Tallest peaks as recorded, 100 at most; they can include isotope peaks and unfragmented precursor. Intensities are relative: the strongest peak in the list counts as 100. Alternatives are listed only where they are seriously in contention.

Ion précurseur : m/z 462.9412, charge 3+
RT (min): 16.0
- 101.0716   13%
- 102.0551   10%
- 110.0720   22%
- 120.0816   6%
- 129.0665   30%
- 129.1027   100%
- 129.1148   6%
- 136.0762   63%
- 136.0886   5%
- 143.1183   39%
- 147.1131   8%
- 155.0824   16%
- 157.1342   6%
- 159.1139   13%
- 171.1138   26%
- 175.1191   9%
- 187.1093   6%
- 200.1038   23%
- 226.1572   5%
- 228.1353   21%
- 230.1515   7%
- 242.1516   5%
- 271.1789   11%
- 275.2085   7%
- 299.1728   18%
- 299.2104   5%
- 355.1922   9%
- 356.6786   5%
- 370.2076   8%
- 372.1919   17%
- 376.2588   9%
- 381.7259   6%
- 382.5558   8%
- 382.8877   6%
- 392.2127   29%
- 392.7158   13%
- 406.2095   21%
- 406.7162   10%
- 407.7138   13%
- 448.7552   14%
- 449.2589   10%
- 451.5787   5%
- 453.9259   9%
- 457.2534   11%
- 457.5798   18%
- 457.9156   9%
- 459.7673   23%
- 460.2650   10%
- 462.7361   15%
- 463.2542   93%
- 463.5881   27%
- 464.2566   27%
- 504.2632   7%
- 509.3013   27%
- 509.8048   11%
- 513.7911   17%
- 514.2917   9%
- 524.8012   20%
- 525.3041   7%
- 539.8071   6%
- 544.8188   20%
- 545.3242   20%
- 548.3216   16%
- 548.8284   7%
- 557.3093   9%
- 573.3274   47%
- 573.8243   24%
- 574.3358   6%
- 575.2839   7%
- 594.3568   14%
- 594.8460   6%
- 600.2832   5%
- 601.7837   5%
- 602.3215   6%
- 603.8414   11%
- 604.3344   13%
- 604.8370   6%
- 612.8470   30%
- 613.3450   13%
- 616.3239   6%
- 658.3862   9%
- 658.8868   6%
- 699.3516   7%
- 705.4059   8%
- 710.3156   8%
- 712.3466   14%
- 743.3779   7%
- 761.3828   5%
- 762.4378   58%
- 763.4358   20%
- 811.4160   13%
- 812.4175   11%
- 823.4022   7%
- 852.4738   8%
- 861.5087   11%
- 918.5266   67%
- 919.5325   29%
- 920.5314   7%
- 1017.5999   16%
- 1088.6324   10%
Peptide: AGAVAVGVGSELTKK (fairly high)
Modifications: none; Molecular formula: C60H107N17O20; Calculated monoisotopic mass: 1385.7878 Da; Precursor mass error: +10.0 ppm; Intensity explained: 40%; Cleavages seen: 12 of 14; Measured neutral mass: 1385.802 Da
Peaks accounted for: {"147.1131": "y1 +K", "275.2085": "y2 +K", "376.2588": "y3 +T", "705.4059": "y6 +SEL", "762.4378": "y7 +G", "381.7259": "y7^2", "861.5087": "y8 +V", "918.5266": "y9 +G", "459.7673": "y9^2", "1017.5999": "y10 +V", "509.3013": "y10^2", "1088.6324": "y11 +A", "544.8188": "y11^2", "594.3568": "y12^2 +V", "658.3862": "y14^2 +GA", "129.0665": "b2 +AG", "200.1038": "b3 +A", "299.1728": "b4 +V", "370.2076": "b5 +A", "129.1027": "y1-H2O", "101.0716": "a2", "271.1789": "a4", "228.1353": "internal-GAV", "242.1516": "internal-AVA", "102.0551": "E immonium", "460.2650": "y9^2 isotope", "509.8048": "y10^2 isotope", "545.3242": "y11^2 isotope", "658.8868": "y14^2 isotope", "763.4358": "y7 isotope", "919.5325": "y9 isotope", "920.5314": "y9 2nd isotope"}

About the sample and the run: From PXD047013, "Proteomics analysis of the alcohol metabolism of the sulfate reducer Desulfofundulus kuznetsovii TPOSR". The sample is from Desulfofundulus sp. TPOSR. Conditions of this sample: strain: TPOSR (DSM 110707); genome: GCF_011393055.1; material: cells; treatment: lactate (20 mM) as electron donor; time: mid-exponential phase. Digested with trypsin. The instrument in this experiment was Orbitrap Exploris 480; ions were fragmented by HCD.